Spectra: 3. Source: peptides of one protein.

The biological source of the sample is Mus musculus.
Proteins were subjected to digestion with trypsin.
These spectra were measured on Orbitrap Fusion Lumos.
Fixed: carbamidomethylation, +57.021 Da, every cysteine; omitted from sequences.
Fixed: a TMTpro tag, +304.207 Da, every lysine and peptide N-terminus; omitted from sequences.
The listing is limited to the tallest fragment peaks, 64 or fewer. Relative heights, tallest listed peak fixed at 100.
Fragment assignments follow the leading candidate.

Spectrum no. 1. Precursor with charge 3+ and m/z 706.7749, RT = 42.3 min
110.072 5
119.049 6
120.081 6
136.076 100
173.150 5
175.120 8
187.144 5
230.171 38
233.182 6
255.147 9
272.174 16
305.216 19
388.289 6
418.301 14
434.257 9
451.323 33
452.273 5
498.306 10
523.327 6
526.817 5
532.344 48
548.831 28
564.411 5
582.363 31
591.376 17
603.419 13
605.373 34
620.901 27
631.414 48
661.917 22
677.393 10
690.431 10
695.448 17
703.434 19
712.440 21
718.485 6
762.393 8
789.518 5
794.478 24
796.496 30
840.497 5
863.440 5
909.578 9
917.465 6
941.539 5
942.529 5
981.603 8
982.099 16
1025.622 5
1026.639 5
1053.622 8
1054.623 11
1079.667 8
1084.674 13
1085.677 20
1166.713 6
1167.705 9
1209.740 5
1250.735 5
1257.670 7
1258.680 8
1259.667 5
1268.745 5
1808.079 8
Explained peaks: 451.323: y1 | 582.363: y2 | 695.448: y3 | 796.496: y4 | 909.578: y5 | 434.257: b1 | 498.306: b3 2+ | 548.831: b4 2+ | 1209.740: b5 | 605.373: b5 2+ | 661.917: b6 2+ | 712.440: b7 2+ | 703.434: b7-H2O 2+ | 305.216: tag ion
Leading candidate: EKETLITIMK 0.99

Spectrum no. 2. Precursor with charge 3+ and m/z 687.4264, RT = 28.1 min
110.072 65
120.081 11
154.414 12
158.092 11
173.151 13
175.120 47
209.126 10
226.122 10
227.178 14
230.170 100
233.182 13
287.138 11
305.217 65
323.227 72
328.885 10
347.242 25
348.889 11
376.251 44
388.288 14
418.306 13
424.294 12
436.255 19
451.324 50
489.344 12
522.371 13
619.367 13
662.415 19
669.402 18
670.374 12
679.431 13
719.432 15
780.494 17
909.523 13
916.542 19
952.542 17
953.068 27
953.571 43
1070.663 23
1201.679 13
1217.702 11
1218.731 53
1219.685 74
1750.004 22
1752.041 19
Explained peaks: 451.324: y1 | 679.431: y3 | 780.494: y4 | 909.523: y5 | 376.251: b1 | 489.344: b2 | 719.432: b4 | 662.415: y3-NH3 | 305.217: tag ion
Leading candidate: AITEKETVEK 0.90

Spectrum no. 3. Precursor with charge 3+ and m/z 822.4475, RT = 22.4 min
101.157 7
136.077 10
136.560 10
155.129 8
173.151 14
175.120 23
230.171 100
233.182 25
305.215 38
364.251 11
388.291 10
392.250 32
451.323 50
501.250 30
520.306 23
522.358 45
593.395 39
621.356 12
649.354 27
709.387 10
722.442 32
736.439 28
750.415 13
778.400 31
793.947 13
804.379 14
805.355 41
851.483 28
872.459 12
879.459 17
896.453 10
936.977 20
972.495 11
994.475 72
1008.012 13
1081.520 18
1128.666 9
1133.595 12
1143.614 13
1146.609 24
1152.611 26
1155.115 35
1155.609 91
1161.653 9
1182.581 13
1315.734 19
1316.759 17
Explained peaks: 451.323: y1 | 522.358: y2 | 593.395: y3 | 722.442: y4 | 851.483: y5 | 736.439: y8 2+ | 793.947: y9 2+ | 392.250: b1 | 520.306: b2 | 649.354: b3 | 778.400: b4 | 994.475: b6 | 1081.520: b7 | 872.459: b10 2+ | 936.977: b11 2+ | 972.495: b12 2+ | 1008.012: b13 2+ | 364.251: a1 | 621.356: a3 | 305.215: tag ion
Leading candidate: SQEETDSTKEEAAK 0.99

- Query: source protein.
  Secretogranin-3 (Scg3, P47867).

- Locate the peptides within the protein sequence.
  AITEKETVEK (83-92), EKETLITIMK (298-307), SQEETDSTKEEAAK (365-378).

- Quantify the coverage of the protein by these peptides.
  7% coverage, from 34 of 471 residues.